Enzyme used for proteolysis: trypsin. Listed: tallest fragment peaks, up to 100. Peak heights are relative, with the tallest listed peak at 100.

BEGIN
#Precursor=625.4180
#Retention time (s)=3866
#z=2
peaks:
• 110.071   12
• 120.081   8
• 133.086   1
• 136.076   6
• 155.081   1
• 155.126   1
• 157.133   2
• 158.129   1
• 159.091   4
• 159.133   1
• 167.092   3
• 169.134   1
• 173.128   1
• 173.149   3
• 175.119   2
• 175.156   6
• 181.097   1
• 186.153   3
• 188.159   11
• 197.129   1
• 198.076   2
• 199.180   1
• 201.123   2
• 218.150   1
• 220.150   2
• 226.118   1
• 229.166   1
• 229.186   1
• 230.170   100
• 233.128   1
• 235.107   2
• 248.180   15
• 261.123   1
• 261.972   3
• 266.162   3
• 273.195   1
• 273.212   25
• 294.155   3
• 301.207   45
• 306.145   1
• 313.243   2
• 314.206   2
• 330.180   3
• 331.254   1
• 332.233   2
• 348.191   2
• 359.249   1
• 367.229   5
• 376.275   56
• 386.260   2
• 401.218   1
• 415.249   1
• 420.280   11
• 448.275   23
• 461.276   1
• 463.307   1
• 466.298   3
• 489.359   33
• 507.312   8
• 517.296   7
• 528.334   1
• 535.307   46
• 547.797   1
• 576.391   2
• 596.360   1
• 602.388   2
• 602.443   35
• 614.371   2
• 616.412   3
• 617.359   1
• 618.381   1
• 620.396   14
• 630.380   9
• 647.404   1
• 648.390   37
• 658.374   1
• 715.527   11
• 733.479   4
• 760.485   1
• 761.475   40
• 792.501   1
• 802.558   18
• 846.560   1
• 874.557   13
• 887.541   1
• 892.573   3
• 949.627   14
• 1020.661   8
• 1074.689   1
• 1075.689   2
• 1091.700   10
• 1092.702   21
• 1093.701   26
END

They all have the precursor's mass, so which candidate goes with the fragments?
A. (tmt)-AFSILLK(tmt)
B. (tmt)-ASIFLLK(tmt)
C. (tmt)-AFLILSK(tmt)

Option A: (tmt)-AFSILLK(tmt).

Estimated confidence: near certain
Fragment annotation: cleaved tag (230.170) | y1 (376.275) | b3 (535.307) | b1 (301.207) | b5 (761.475) | b4 (648.390) | y3 (602.443) | y2 (489.359) | a1 (273.212) | b2 (448.275) | y5 (802.558) | a4 (620.396) | y6 (949.627) | b6 (874.557) | a2 (420.280) | y4 (715.527) | b4-H2O (630.380) | imm F (120.081) | a3 (507.312) | b3-H2O (517.296) | a5 (733.479) | int(FSI-H2O) (330.180) | parent-H2O^2+ (616.412) | int(SIL) (314.206) | int(SI) (201.123) | int(FSI) (348.191) | int(FS) (235.107) | a6 (846.560) | int(FSIL) (461.276) | int(SI-CO) (173.128) | y1-NH3 (359.249)